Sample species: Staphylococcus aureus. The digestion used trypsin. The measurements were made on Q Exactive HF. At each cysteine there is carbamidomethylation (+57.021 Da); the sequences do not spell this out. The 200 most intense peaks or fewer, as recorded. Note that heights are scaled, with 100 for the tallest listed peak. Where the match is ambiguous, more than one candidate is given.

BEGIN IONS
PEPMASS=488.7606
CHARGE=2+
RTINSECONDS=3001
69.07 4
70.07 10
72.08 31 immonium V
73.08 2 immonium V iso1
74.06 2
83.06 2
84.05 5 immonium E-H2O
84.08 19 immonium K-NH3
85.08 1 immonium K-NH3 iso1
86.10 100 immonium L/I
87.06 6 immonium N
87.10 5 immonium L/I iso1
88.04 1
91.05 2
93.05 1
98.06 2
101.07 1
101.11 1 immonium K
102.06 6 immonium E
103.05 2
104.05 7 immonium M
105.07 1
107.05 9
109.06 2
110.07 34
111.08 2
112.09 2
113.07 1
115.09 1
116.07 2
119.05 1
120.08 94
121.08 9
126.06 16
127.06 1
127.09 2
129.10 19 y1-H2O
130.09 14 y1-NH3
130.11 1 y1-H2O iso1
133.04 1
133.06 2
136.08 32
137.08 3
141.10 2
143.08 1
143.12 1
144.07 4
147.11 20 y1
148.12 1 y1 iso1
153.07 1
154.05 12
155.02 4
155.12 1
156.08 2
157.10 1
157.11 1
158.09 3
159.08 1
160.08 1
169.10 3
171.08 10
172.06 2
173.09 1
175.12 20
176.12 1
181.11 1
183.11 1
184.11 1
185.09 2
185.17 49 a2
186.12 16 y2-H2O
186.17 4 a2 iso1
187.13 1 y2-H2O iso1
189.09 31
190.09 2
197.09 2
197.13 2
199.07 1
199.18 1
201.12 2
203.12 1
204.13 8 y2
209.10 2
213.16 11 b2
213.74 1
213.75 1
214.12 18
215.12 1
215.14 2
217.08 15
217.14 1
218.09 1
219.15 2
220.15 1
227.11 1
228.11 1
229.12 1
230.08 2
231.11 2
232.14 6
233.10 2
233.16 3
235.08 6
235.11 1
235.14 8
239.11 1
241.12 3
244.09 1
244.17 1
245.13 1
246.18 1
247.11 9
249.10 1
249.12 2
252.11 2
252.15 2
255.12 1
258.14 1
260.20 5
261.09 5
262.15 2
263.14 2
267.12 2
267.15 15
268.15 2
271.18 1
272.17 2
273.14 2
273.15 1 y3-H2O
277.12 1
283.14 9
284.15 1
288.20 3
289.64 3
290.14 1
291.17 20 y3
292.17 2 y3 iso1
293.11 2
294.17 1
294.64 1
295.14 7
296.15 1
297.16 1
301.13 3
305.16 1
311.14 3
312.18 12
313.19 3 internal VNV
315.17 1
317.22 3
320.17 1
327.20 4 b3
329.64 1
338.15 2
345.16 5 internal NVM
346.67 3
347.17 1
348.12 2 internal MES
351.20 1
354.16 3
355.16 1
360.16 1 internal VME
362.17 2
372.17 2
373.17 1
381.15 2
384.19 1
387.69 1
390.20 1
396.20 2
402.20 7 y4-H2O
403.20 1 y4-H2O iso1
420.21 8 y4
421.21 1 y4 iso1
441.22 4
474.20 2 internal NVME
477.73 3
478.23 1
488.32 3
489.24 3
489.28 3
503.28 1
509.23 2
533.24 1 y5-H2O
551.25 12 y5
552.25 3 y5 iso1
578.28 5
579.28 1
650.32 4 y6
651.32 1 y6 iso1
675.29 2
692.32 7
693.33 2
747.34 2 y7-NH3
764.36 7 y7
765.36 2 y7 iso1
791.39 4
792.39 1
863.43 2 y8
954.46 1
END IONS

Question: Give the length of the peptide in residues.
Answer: 9 residues.

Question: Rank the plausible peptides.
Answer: IVNVMESGK - 99%

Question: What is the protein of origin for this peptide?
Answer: Ribonucleoside-diphosphate reductase (rir1, Q9Z5C8), residues 434 to 442; the same sequence is also encoded elsewhere (other genes: 4).

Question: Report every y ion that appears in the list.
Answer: y1, y2, y3, y4, y5, y6, y7 and y8.

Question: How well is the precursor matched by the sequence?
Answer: Against the calculated m/z of 488.7602, the error is +0.7 ppm.

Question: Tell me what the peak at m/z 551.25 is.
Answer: m/z 551.25 = y5; the last 5 residues (MESGK), charge 1+.